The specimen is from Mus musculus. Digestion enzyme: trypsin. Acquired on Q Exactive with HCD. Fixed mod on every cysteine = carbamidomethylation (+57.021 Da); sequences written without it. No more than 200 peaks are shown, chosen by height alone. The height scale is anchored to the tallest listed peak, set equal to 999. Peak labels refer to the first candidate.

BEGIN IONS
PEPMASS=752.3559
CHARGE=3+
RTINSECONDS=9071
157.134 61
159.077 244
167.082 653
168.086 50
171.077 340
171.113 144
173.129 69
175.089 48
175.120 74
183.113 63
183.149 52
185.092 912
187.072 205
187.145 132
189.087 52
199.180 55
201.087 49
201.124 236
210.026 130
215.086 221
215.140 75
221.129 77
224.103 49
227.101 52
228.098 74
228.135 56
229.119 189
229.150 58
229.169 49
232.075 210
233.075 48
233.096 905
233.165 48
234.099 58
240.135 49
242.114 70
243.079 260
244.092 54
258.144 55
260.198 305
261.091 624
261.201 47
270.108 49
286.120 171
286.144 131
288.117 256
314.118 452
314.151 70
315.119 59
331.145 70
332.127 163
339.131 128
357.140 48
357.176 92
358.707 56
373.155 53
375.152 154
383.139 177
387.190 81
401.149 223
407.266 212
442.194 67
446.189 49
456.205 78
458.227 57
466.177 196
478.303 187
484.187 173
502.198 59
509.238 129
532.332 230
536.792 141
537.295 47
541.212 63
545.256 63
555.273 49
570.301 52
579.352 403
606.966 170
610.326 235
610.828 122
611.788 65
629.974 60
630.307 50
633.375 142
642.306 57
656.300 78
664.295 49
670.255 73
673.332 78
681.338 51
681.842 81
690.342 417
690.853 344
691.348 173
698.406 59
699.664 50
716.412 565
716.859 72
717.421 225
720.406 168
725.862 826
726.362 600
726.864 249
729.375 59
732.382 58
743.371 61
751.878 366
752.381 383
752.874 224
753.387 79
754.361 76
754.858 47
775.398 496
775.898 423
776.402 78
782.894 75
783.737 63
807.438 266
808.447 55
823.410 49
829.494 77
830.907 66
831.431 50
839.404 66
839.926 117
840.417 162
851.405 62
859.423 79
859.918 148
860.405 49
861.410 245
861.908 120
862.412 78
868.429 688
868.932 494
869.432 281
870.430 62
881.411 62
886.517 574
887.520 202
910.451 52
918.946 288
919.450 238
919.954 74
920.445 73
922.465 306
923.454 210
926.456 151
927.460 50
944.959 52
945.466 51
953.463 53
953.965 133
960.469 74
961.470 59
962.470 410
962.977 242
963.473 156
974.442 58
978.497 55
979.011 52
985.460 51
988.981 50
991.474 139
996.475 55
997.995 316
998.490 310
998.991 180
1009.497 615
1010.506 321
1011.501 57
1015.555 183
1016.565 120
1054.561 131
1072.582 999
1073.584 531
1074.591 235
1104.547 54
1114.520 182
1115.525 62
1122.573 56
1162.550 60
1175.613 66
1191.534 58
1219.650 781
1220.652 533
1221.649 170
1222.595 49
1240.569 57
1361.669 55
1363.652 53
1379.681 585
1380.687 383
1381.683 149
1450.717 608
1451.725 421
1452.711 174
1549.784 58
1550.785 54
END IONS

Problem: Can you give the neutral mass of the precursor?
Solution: 2254.046 Da, where the mass equals 3 times (m/z − 1.00728).

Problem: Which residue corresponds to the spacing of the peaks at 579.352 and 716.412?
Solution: gap=137.060; residue=histidine (H); residue mass=137.059

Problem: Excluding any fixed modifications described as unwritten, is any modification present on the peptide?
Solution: The answer is no.

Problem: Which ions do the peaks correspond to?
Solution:
1072.582,y10
233.096,a2
725.862,y13++
1219.650,y11
868.429,y16++
261.091,b2
1450.717,y13
726.362,y13++ M+1
1379.681,y12
886.517,y8
716.412,y6
1220.652,y11 M+1
1073.584,y10 M+1
775.398,y14++
868.932,y16++ M+1
314.118,b3-H2O
775.898,y14++ M+1
1451.725,y13 M+1
690.342,y12++
962.470,y18++
579.352,y5
1380.687,y12 M+1
171.077,internal-ST-H2O
997.995,y19++
998.490,y19++ M+1
260.198,y2
918.946,y17++
869.432,y16++ M+2
243.079,b2-H2O
726.864,y13++ M+2
159.077,internal-AS
962.977,y18++ M+1
919.450,y17++ M+1
201.124,internal-EV-CO
1074.591,y10 M+2
610.326,y11++
717.421,y6 M+1
401.149,b4-H2O
407.266,y3
232.075,internal-AC
187.072,internal-GE
887.520,y8 M+1
229.119,internal-EV
478.303,y4
1015.555,y9
998.991,y19++ M+2
1221.649,y11 M+2
332.127,b3
963.473,y18++ M+2
375.152,internal-STGE
1381.683,y12 M+2
859.918,y16-NH3++
171.113,internal-VA
536.792,y10++
1054.561,y10-H2O
610.828,y11++ M+1
1016.565,y9 M+1
839.926,y15++
357.176,internal-GEVA
387.190,internal-TGEV
681.842,y12-H2O++ M+1
859.423,y16-H2O++
776.402,y14++ M+2
829.494,y7
919.954,y17++ M+2
716.859,y13-H2O++
331.145,internal-VAC
830.907,y15-H2O++
315.119,b3-H2O M+1
502.198,b5-H2O
698.406,y6-H2O
234.099,a2 M+1
1549.784,y14
358.707,y6++
1361.669,y12-H2O
244.092,internal-GEG
1550.785,y14 M+1
953.463,y18-H2O++
189.087,internal-ST
681.338,y12-H2O++
988.981,y19-H2O++
537.295,y10++ M+1
261.201,y2 M+1

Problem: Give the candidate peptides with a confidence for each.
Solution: EMASTGEVACFGEGIHTAFLK
Assignment confidence: 99%